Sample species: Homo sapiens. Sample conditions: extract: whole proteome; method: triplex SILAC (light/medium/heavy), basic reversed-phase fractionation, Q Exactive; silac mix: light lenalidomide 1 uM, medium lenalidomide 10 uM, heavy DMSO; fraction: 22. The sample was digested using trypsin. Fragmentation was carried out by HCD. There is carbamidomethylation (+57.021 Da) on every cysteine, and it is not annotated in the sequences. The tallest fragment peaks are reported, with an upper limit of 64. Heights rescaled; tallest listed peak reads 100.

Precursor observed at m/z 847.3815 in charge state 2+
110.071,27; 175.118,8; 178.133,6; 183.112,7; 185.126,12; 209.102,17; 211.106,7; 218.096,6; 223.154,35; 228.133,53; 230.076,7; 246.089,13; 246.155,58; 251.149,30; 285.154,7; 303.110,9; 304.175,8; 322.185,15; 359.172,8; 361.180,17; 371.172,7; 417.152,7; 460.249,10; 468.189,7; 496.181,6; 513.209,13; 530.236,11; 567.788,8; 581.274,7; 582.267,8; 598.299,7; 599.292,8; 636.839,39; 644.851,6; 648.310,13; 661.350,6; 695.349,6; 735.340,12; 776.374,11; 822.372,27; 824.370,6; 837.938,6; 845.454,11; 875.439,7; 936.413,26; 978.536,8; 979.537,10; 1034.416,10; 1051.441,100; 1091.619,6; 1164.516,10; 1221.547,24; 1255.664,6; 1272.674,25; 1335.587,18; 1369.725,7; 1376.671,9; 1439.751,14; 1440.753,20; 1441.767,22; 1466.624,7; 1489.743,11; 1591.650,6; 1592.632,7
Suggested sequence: INMNGIN(+0.98)NSSGMVDAR (98%)
Theoretical neutral mass: 1692.7560 Da; Precursor error: -4.4 ppm; Matched intensity: 51%; Taxon: Homo sapiens; Neutral mass: 1692.748 Da; Residues whose order the peaks leave open: I1-N2, G11-M12
Identified fragments: 175.118: y(1) | 211.106: b(2)-NH3 | 218.096: int NM-CO | 228.133: b(2) | 230.076: int N(+0.98)N | 246.089: int NM | 246.155: y(2) | 285.154: int NGI | 303.110: int MNG | 359.172: b(3) | 361.180: y(3) | 417.152: int NMNG | 460.249: y(4) | 513.209: b(5)-NH3 | 530.236: b(5) | 648.310: y(6) | 735.340: y(7) | 822.372: y(8) | 936.413: y(9) | 1034.416: y(10)-NH3 | 1051.441: y(10) | 1164.516: y(11) | 1221.547: y(12) | 1335.587: y(13) | 1466.624: y(14)